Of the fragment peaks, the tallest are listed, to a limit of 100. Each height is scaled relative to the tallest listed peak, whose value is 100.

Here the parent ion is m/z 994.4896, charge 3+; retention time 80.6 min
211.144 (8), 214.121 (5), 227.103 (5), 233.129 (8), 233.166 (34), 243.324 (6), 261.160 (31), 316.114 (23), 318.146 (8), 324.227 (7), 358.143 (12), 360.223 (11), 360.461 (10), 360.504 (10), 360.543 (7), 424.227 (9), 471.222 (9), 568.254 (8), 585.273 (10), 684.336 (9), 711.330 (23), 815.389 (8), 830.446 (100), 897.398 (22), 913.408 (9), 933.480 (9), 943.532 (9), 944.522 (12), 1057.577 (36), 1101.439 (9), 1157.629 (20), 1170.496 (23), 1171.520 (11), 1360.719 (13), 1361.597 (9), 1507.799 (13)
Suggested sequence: LFYYEKEGDSEPYGFVNLPEMINVK
Certainty: 90%
Competing matches: none close
PTMs: none
Monoisotopic mass: 2980.4205 Da
Matched intensity: 57%
From protein: PH domain-containing protein DDB_G0275795 (DDB_G0275795, Q1ZXL0)
Observed mass: 2980.447 Da
Order taken from the database: L1-F2, Y4-E11, P12-Y13, G14-F15, P19-I22, N23-K25
Fragment matches:
211.144	internal LP
214.121	internal VN
227.103	internal EP
233.166	a(2)
261.160	b(2)
318.146	internal PYG
358.143	internal PEM
360.223	y(3)
424.227	b(3)
585.273	internal PEMIN
684.336	internal PEMINV
830.446	y(7)
913.408	b(15)²⁺
943.532	y(8)
1057.577	y(9)
1360.719	y(12)
1361.597	b(11)

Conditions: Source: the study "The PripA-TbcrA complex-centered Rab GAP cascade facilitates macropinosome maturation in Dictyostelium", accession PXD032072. The sample was obtained from Dictyostelium discoideum. The study identifies the PripA-TbcrA complex acting as a Rab GAP cascade during macropinosome maturation in Dictyostelium. Proteins bound to PripA-GFP were pulled down with anti-GFP beads, separated by SDS-PAGE, and each lane was cut into three slices for LC-MS/MS. The digestion used trypsin. For these measurements the instrument was Q Exactive and fragmentation was done by HCD.